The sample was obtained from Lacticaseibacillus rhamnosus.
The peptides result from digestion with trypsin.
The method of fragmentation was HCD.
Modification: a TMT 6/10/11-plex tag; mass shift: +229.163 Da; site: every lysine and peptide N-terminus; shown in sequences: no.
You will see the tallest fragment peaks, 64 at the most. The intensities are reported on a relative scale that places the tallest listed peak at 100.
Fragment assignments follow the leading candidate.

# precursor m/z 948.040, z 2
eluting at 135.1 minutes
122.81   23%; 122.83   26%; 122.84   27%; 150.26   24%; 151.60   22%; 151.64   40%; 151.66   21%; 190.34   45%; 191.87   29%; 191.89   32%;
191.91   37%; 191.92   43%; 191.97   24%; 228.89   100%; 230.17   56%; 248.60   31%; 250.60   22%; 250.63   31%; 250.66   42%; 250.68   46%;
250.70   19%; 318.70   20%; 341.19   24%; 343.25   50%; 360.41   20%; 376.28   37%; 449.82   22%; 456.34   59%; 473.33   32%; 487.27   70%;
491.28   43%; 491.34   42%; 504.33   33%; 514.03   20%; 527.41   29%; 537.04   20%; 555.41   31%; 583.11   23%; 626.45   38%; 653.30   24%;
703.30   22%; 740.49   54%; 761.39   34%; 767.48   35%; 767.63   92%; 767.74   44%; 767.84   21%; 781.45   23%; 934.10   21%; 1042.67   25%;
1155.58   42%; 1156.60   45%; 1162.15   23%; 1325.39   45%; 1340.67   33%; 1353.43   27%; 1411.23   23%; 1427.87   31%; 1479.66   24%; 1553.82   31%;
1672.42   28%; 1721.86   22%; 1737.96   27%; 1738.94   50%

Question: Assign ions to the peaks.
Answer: 376.28 [y1], 504.33 [y3], 1155.58 [y8], 1340.67 [y10], 343.25 [b1], 456.34 [b2], 555.41 [b3], 626.45 [b4], 740.49 [b5], 527.41 [a3], 230.17 [tag ion], 1156.60 [y8 M+1]

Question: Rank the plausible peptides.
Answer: LLVANPYDFEAGK
Confidence in the match: 99%